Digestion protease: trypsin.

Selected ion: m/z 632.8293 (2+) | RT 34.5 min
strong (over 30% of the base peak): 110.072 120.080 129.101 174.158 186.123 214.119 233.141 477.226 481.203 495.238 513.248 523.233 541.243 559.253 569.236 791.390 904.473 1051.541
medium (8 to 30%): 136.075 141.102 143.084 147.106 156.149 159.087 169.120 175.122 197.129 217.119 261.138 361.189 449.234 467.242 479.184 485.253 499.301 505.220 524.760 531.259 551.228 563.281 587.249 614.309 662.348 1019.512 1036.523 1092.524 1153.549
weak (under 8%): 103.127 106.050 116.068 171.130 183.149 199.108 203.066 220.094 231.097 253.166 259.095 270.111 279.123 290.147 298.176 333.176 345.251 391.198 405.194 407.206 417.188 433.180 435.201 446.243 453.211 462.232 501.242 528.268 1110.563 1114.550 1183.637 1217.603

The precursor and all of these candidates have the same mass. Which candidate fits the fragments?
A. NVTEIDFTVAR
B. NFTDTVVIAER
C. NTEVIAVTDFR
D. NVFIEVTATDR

D: NVFIEVTATDR. Compare the matched b and y ions: 4 for A, 1 for B, 1 for C and 11 for D.

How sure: almost certain, 99%
Annotation:
m/z 120.08: immonium F
m/z 175.12: y1
m/z 186.12: a2
m/z 214.12: b2
m/z 290.15: y2
m/z 361.19: b3
m/z 391.20: y3
m/z 462.23: y4
m/z 563.28: y5
m/z 662.35: y6
m/z 791.39: y7
m/z 904.47: y8
m/z 1051.54: y9